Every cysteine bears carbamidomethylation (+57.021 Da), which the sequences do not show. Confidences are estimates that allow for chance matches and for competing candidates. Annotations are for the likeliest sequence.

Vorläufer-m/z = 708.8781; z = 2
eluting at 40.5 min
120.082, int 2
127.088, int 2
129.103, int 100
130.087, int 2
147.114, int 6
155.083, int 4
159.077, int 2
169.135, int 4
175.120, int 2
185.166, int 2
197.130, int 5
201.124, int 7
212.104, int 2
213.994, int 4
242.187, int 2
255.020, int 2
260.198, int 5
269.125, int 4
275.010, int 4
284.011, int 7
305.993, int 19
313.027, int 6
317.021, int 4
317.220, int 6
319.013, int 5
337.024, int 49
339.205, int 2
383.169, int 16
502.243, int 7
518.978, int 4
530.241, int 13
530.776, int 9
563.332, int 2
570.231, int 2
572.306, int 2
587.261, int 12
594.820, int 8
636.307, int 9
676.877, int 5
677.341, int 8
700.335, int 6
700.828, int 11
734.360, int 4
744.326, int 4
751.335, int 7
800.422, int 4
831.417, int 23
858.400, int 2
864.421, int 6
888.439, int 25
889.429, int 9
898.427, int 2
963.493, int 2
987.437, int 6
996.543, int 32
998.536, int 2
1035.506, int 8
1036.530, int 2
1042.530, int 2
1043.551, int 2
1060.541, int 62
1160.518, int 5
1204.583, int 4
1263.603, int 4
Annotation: 147.114 y1 +K; 260.198 y2 +I; 317.220 y3 +G; 636.307 y6 +GM(ox)D; 751.335 y7 +D; 864.421 y8 +I; 963.493 y9 +V; 1060.541 y10 +P; 530.776 y10²⁺; 594.820 y11²⁺ +K; 129.103 y1-H2O; 130.087 y1-NH3; 242.187 y2-H2O; 572.306 y6-CH4SO; 800.422 y8-CH4SO; 996.543 y10-CH4SO; 1042.530 y10-H2O; 339.205 b3-H2O; 201.124 a2; 676.877 parent-CH4SO²⁺
Top hit: DLKPVIDGM(ox)DGIK
Conf.: 99%
Other candidates: none found
Chemical formula: C61H105N15O21S
Theoretical neutral mass: 1415.7330 Da
Bond coverage: 9 of 12
Observed mass: 1415.742 Da
Stretches of unproven order: D1-L2, G8-D10

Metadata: The origin of the sample is Homo sapiens. Fragmented by HCD.